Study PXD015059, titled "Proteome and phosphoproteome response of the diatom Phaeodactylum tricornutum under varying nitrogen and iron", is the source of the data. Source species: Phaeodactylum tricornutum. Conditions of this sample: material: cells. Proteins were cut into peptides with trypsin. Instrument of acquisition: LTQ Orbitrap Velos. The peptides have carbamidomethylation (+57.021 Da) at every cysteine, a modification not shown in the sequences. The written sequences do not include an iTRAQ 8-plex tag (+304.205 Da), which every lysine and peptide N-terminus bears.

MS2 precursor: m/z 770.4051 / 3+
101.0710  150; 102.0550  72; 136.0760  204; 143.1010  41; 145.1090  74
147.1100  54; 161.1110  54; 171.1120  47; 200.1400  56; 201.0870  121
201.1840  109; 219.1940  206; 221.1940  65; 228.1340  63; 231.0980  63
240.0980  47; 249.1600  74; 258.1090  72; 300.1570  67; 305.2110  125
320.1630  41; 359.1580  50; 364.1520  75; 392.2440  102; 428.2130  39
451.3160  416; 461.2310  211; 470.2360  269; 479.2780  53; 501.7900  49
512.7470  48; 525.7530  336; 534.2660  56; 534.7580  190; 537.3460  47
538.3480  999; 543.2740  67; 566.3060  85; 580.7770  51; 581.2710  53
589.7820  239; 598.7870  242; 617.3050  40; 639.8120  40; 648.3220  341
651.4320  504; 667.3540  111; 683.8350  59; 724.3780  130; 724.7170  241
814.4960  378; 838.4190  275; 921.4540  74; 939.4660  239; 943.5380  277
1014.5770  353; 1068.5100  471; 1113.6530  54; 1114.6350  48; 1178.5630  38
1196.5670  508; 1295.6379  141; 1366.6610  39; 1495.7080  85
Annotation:
| m/z | ion |
|---|---|
| 451.3160 | y(1)+ +K |
| 538.3480 | y(2)+ +S |
| 651.4320 | y(3)+ +I |
| 814.4960 | y(4)+ +Y |
| 943.5380 | y(5)+ +E |
| 1014.5770 | y(6)+ +A |
| 1113.6530 | y(7)+ +V |
| 392.2440 | b(1)+ +S |
| 479.2780 | b(2)+ +S |
| 566.3060 | b(3)+ +S |
| 667.3540 | b(4)+ +T |
| 724.3780 | b(5)+ +G |
| 838.4190 | b(6)+ +N |
| 939.4660 | b(7)+ +T |
| 1068.5100 | b(8)+ +E |
| 1196.5670 | b(9)+ +Q |
| 1295.6379 | b(10)+ +V |
| 1366.6610 | b(11)+ +A |
| 1495.7080 | b(12)+ +E |
| 921.4540 | b(7)-H2O+ |
| 1178.5630 | b(9)-H2O+ |
| 171.1120 | int. VA |
| 200.1400 | int. QV-CO |
| 201.0870 | int. AE |
| 228.1340 | int. QV |
| 231.0980 | int. TE |
| 240.0980 | int. EQ-H2O |
| 258.1090 | int. EQ |
| 300.1570 | int. VAE |
| 359.1580 | int. TEQ |
| 364.1520 | int. AEY |
| 428.2130 | int. EQVA |
| 101.0710 | imm. Q |
| 102.0550 | imm. E |
| 136.0760 | imm. Y |
| 305.2110 | intact tag |
Best candidate: SSSTGNTEQVAEYISK [high, 99%]
PTMs: only the fixed ones; Chemical formula: C84[13C]14H161N25[15N]2O36; Bond coverage: 15 of 15; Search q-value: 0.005; From protein: Flavodoxin-like domain-containing protein (PTTT1_LOCUS35102, A0A8J9X989); Position in protein: 44-59; Specificity: one end was not made by the enzyme; Stretches of unproven order: none